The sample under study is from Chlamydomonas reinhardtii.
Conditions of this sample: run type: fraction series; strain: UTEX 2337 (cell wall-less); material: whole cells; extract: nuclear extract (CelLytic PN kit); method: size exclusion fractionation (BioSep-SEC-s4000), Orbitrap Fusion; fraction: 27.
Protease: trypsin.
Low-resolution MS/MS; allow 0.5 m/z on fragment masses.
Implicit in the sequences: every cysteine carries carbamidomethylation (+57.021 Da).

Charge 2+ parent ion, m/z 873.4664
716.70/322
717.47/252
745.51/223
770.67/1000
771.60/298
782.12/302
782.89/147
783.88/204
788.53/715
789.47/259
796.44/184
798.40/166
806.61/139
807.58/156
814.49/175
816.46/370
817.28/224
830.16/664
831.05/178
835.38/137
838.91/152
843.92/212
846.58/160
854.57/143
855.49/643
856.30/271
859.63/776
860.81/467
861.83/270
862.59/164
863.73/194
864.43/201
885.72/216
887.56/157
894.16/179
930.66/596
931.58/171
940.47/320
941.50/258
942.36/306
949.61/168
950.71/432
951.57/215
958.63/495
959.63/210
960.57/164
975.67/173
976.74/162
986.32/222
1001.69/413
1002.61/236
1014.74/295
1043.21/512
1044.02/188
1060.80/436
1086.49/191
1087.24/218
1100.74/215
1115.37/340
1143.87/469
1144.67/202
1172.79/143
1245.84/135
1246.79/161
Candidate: DGIMASAVAAAPVFAVQK, probability 90%
Mods: none; Elemental formula: C78H128N20O23S; Precursor mass error: +0.0 ppm; Explained intensity: 30%; Bonds covered: 5 of 17; Order not fixed by the main ion series: D1-A7, P12-K18
Explained peaks:
y(7)	788.53
y(8)	859.63
y(9)	930.66
y(10)	1001.69
y(11)	1100.74
b(8)	745.51
b(9)	816.46
b(10)	887.56
b(11)	958.63
y(7) M+1	789.47
b(9) M+1	817.28
y(8) M+1	860.81
y(9) M+1	931.58
b(11) M+1	959.63
y(10) M+1	1002.61